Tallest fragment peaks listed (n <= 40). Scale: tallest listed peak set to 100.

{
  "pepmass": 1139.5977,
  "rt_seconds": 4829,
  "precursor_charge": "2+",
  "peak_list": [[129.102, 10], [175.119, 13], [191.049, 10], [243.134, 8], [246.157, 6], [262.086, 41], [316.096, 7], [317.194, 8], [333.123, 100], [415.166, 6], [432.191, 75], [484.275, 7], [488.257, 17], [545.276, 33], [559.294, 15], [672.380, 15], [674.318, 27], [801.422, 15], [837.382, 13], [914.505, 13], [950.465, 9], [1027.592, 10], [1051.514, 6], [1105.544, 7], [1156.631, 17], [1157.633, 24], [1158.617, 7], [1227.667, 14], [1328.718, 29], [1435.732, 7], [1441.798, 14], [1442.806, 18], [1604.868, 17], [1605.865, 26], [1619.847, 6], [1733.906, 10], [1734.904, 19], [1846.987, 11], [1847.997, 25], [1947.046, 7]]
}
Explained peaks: y1 175.119; b1 191.049; internal LE 243.134; y2 246.157; b2 262.086; y3 317.194; b3 333.123; b4 432.191; y5 488.257; b5 545.276; y6 559.294; y7 672.380; b6 674.318; y8 801.422; b7 837.382; y9 914.505; b8 950.465; y10 1027.592; b9 1051.514; y11 1156.631; y12 1227.667; y13 1328.718; y14 1441.798; y14 iso1 1442.806; y15 1604.868; y15 iso1 1605.865; y16 1733.906; y16 iso1 1734.904; y17 1846.987
Candidates, best first:
- [+43.0058]-M[+15.9949]AAVLEYLTAEILELAGNAAR, very strong, 99%
Formula: C99H164N26O33S; Mass error: +5.9 ppm; Explained intensity: 84%

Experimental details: Species sampled: Homo sapiens. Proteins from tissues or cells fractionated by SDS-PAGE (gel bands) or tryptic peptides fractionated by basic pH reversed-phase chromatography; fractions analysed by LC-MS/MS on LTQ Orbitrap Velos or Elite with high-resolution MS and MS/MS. Note that fragmentation was by HCD.